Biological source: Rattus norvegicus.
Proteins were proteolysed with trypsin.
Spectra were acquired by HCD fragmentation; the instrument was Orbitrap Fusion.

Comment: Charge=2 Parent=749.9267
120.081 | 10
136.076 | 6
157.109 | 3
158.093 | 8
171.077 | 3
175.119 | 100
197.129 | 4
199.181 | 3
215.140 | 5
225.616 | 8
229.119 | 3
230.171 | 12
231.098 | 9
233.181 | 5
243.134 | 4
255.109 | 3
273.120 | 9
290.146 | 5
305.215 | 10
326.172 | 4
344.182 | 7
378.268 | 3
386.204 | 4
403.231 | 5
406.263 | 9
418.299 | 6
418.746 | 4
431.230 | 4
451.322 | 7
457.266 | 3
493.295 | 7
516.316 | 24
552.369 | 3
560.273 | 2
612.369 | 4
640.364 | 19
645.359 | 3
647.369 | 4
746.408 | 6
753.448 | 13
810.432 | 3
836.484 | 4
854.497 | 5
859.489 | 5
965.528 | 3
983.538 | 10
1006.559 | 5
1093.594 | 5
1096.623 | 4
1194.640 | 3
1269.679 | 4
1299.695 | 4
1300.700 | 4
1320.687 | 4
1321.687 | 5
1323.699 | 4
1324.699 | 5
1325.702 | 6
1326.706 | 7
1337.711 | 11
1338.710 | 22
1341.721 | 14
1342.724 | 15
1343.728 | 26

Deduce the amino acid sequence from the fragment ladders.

The precursor is at m/z 749.9267, its charge is 2+, and its neutral mass is 1497.839 Da.

y series read C-terminus first; origin at water plus a proton (19.018):
y1 175.119: +156.101 = R
y2 290.146: +115.027 = D
y3 403.231: +113.085 = L/I
y4 516.316: +113.085 = L/I
y5 645.359: +129.043 = E
y6 746.408: +101.049 = T
y7 859.489: +113.081 = L/I
y8 1006.559: +147.070 = F
y9 1093.594: +87.035 = S
Step from the final y ion to the whole peptide (MH+): 405.25 = T with the terminal +304.21

b series | from N-terminus | start H+ (1.007):
b1 406.263: +405.256 = T with the terminal +304.21
b2 493.295: +87.032 = S
b3 640.364: +147.069 = F
b4 753.448: +113.084 = L/I
b5 854.497: +101.049 = T
b6 983.538: +129.041 = E
b7 1096.623: +113.085 = L/I
Whole peptide (MH+, less water) minus the last b ion: 384.21 = a gap, left open

The peptide matched here is [TMTpro]-TSFLTELIDR; its mass is calculated as 1497.836 Da. Caveat: nothing in these steps tells L from I.

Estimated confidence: 99%
Peak identities: 120.081: F immonium; 157.109: y1-H2O; 158.093: y1-NH3; 175.119: y1; 197.129: internal LT-H2O; 215.140: internal LT; 229.119: internal ID; 231.098: internal TE; 243.134: internal EL; 273.120: y2-NH3; 290.146: y2; 305.215: cleaved tag; 326.172: internal LTE-H2O; 344.182: internal LTE; 378.268: a1; 386.204: y3-NH3; 403.231: y3; 406.263: b1; 457.266: internal LTEL; 493.295: b2; 516.316: y4; 612.369: a3; 640.364: b3; 645.359: y5; 746.408: y6; 753.448: b4; 836.484: b5-H2O; 854.497: b5; 859.489: y7; 965.528: b6-H2O; 983.538: b6; 1006.559: y8; 1093.594: y9; 1096.623: b7